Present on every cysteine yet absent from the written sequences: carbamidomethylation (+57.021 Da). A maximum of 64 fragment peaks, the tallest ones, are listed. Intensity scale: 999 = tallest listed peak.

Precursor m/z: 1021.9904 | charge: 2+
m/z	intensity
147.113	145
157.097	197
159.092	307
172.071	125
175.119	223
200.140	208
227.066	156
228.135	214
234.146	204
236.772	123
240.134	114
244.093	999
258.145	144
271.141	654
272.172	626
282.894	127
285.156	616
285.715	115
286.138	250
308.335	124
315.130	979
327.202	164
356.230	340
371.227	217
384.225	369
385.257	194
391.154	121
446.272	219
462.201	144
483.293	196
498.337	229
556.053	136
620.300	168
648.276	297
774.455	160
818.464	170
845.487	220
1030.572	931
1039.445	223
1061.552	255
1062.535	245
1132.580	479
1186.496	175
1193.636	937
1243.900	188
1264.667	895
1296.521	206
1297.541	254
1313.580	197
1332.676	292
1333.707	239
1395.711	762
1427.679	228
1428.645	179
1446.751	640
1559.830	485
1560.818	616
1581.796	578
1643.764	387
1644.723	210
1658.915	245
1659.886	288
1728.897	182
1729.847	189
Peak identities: 175.119 y1 +R; 272.172 y2 +P; 385.257 y3 +I; 498.337 y4 +I; 774.455 y6 +FE; 845.487 y7 +A; 1030.572 y9 +GQ; 1193.636 y10 +Y; 1264.667 y11 +A; 1395.711 y12 +M; 1581.796 y13 +W; 244.093 b2 +DQ; 315.130 b3 +A; 462.201 b4 +F; 648.276 b5 +W; 227.066 b2-NH3; 159.092 W immonium
Candidates:
- DQAFWMAYGQAFEIIPR - 90%
Modified residues: none
Elemental formula: C96H135N23O25S
Calculated mass: 2041.9720 Da
Mass error: -2.8 ppm
Intensity explained: 42%
Backbone bonds with an ion: 13 of 16
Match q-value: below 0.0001
Neutral mass: 2041.966 Da

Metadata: Proteolysis was carried out with trypsin. MS/MS fragmentation: HCD.